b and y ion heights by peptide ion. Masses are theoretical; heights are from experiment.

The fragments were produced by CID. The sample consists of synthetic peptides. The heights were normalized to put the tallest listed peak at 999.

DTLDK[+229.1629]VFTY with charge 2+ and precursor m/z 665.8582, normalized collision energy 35
- 283.129 | 220 y2
- 430.197 | 160 y3
- 445.193 | 20 b4
- 451.263 | 40 b6^2
- 501.279 | 70 y6^2
- 524.797 | 190 b7^2
- 529.266 | 40 y4
- 557.821 | 90 y7^2
- 575.321 | 999 b8^2
- 608.345 | 10 y8^2
- 802.451 | 130 b5
- 886.524 | 30 y5
- 901.519 | 430 b6
- 1001.551 | 50 y6
- 1048.588 | 430 b7
- 1149.635 | 20 b8

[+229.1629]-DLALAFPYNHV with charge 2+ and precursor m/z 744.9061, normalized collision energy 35
- 255.145 | 50 y2
- 345.197 | 40 b1
- 369.188 | 40 y3
- 458.281 | 50 b2
- 529.318 | 90 b3
- 532.251 | 20 y4
- 629.304 | 619 y5
- 642.402 | 190 b4
- 686.367 | 879 b10^2
- 713.440 | 569 b5
- 776.373 | 110 y6
- 847.410 | 40 y7
- 860.508 | 999 b6
- 957.561 | 20 b7
- 960.494 | 50 y8
- 1031.531 | 30 y9
- 1120.624 | 140 b8
- 1144.615 | 30 y10
- 1234.667 | 330 b9

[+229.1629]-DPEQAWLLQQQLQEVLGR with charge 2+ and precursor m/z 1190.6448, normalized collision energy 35
- 345.224 | 300 y3
- 442.250 | 20 b2
- 444.293 | 120 y4
- 535.801 | 10 y9^2
- 571.292 | 270 b3
- 573.336 | 100 y5
- 699.351 | 460 b4
- 701.394 | 130 y6
- 770.388 | 609 b5
- 814.478 | 210 y7
- 942.537 | 230 y8
- 956.468 | 729 b6
- 1018.550 | 60 y17^2
- 1069.552 | 929 b7
- 1070.595 | 719 y9
- 1182.636 | 20 b8
- 1198.654 | 290 y10
- 1310.694 | 270 b9
- 1311.738 | 999 y11
- 1424.822 | 749 y12
- 1438.753 | 150 b10
- 1566.811 | 120 b11
- 1610.901 | 579 y13
- 1679.895 | 80 b12
- 1681.938 | 330 y14
- 1807.954 | 60 b13
- 1809.997 | 220 y15
- 1936.997 | 90 b14
- 1939.040 | 30 y16

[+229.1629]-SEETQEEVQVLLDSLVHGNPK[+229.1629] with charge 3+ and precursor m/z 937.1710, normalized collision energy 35
- 294.189 | 13 y3^2
- 317.202 | 26 b1
- 376.276 | 384 y1
- 391.230 | 115 y5^2
- 440.764 | 64 y6^2
- 446.245 | 51 b2
- 473.328 | 999 y2
- 540.822 | 102 y8^2
- 575.287 | 166 b3
- 587.371 | 166 y3
- 598.335 | 102 y9^2
- 644.393 | 704 y4
- 654.877 | 77 y10^2
- 676.335 | 154 b4
- 711.419 | 77 y11^2
- 760.954 | 102 y12^2
- 781.452 | 845 y5
- 804.394 | 384 b5
- 824.983 | 77 y13^2
- 874.517 | 166 y14^2
- 880.520 | 602 y6
- 993.604 | 115 y7
- 1003.560 | 64 y16^2
- 1062.479 | 474 b7
- 1067.589 | 51 y17^2
- 1080.636 | 166 y8
- 1083.560 | 371 b17^2
- 1112.071 | 192 b18^2
- 1118.113 | 90 y18^2
- 1161.547 | 359 b8
- 1169.092 | 640 b19^2
- 1182.634 | 90 y19^2
- 1195.663 | 218 y9
- 1217.619 | 179 b20^2
- 1289.606 | 243 b9
- 1308.747 | 128 y10
- 1388.674 | 231 b10
- 1421.831 | 102 y11
- 1501.758 | 77 b11
- 1520.900 | 26 y12
- 1614.842 | 38 b12
- 1729.869 | 102 b13
- 1816.901 | 13 b14